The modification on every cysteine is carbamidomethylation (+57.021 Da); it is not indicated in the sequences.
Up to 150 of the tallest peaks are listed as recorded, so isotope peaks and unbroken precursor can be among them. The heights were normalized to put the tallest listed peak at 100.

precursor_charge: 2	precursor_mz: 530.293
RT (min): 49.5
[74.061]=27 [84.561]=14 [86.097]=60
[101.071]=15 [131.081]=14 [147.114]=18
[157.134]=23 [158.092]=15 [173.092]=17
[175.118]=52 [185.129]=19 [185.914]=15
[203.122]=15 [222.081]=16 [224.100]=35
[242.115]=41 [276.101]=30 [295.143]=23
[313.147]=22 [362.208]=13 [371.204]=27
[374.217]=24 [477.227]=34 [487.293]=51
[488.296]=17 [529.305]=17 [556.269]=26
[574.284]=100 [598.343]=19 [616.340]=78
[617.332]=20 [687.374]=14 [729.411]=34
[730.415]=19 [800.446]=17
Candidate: GTTAIELAQR (confidence 99%)
PTMs: none
Monoisotopic mass: 1058.5720 Da
Explained intensity: 56%
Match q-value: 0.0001
From protein: Methyltransferase domain-containing protein (SPD_1408, A0A0H2ZRM9)
Location: 48-57
Taxon: Streptococcus pneumoniae
Ions assigned:
- 616.34: y5
- 86.10: immonium L/I
- 175.12: y1
- 487.29: y4
- 242.12: b3-H2O
- 729.41: y6
- 74.06: immonium T
- 374.22: y3
- 157.13: internal AI-CO
- 313.15: b4-H2O
- 730.42: y6 13C
- 185.13: internal AI
- 488.30: y4 13C
- 173.09: internal TA
- 800.45: y7
- 101.07: immonium Q
- 158.09: y1-NH3
- 131.08: a2

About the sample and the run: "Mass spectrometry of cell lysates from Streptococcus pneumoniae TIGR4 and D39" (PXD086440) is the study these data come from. Organisms in this study: Streptococcus pneumoniae TIGR4 and Streptococcus pneumoniae D39. Protease: trypsin. Measurements were performed with Q Exactive HF as the instrument.